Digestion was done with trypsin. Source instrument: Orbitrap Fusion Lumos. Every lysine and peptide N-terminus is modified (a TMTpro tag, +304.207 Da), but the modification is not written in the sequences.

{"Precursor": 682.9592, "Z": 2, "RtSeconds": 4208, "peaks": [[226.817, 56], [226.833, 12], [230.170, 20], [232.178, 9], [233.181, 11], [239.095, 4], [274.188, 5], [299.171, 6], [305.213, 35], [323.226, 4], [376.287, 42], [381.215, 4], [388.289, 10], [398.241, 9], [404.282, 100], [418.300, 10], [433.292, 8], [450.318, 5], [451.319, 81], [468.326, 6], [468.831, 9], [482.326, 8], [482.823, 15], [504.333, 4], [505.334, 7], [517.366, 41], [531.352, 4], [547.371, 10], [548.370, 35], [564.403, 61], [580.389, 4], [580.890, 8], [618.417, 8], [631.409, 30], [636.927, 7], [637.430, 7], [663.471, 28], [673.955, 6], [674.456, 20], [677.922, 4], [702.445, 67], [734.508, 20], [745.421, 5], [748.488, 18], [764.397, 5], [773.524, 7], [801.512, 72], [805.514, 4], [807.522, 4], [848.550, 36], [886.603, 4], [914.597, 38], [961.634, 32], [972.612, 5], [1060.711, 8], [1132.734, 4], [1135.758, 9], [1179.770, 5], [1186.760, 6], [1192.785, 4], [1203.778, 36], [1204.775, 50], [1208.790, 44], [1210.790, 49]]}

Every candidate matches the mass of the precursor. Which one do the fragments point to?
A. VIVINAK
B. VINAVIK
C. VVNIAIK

B, VINAVIK. The matched b and y ions number 6 for A, 12 for B and 6 for C.

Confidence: 0.99
Peaks accounted for: {"451.319": "y1", "564.403": "y2", "663.471": "y3", "734.508": "y4", "848.550": "y5", "961.634": "y6", "404.282": "b1", "517.366": "b2", "631.409": "b3", "702.445": "b4", "801.512": "b5", "914.597": "b6", "547.371": "y2-NH3", "376.287": "a1", "886.603": "a6", "673.955": "precursor-H2O++", "299.171": "internal INA", "398.241": "internal INAV", "305.213": "cleaved tag"}